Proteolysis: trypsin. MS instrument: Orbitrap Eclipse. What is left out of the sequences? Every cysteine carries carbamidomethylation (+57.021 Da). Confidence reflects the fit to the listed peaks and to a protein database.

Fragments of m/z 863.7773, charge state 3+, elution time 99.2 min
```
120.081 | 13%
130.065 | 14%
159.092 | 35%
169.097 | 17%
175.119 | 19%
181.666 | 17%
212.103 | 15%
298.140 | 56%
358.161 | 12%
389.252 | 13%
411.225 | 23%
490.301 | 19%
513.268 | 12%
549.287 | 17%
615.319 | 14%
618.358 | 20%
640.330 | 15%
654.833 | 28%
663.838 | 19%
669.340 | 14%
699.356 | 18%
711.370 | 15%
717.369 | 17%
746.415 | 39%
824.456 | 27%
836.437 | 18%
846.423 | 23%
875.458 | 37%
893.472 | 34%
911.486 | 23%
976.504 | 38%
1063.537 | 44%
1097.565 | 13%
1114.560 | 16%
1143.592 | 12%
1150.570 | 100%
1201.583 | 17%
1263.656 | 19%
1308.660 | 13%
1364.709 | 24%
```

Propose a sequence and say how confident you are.
IPLSNDLASWQTLSSTEQQTTIR (0.99)

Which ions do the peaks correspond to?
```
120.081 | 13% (?)
130.065 | 14% (?)
159.092 | 35% (immonium W)
169.097 | 17% (?)
175.119 | 19% (y1)
181.666 | 17% (?)
212.103 | 15% (?)
298.140 | 56% (?)
358.161 | 12% (?)
389.252 | 13% (y3)
411.225 | 23% (?)
490.301 | 19% (y4)
513.268 | 12% (?)
549.287 | 17% (?)
615.319 | 14% (?)
618.358 | 20% (y5)
640.330 | 15% (b6)
654.833 | 28% (?)
663.838 | 19% (?)
669.340 | 14% (?)
699.356 | 18% (?)
711.370 | 15% (?)
717.369 | 17% (?)
746.415 | 39% (y6)
824.456 | 27% (b8)
836.437 | 18% (?)
846.423 | 23% (?)
875.458 | 37% (y7)
893.472 | 34% (b9-H2O)
911.486 | 23% (b9)
976.504 | 38% (y8)
1063.537 | 44% (y9)
1097.565 | 13% (b10)
1114.560 | 16% (?)
1143.592 | 12% (?)
1150.570 | 100% (y10)
1201.583 | 17% (?)
1263.656 | 19% (y11)
1308.660 | 13% (b12-H2O)
1364.709 | 24% (y12)
```